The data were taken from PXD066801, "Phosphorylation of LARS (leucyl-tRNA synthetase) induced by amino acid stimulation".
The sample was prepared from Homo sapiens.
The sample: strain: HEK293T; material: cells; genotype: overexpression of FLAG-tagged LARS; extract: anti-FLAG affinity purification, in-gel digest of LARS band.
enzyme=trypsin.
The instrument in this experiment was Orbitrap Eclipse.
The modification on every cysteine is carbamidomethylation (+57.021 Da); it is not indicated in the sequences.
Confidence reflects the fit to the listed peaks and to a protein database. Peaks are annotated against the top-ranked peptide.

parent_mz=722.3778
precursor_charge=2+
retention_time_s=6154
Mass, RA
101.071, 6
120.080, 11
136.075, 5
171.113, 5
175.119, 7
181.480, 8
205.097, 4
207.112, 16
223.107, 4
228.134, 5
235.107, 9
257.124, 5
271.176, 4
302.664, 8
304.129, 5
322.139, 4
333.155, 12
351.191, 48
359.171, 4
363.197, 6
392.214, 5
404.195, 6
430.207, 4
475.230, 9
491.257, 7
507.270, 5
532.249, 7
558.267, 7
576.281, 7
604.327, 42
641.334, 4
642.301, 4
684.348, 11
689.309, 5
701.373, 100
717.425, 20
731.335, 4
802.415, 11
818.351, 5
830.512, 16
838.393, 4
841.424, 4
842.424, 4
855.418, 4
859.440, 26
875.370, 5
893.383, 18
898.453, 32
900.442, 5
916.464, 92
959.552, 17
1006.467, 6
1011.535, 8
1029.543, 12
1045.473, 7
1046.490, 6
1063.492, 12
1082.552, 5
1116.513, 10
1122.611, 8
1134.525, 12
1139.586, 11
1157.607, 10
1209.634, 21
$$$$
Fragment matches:
175.119	y1
363.197	y3
491.257	y4
717.425	y6
830.512	y7
959.552	y8
1122.611	y9
1209.634	y10
235.107	b2
322.139	b3
304.129	b3-H2O
207.112	a2
101.071	immonium Q
120.080	immonium F
136.075	immonium Y
Best hit: SFSYELILQSTR (high)
Formula: C65H102N16O21 | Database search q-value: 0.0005 | Organism: Homo sapiens | Order not fixed by the main ion series: S1-F2, S10-T11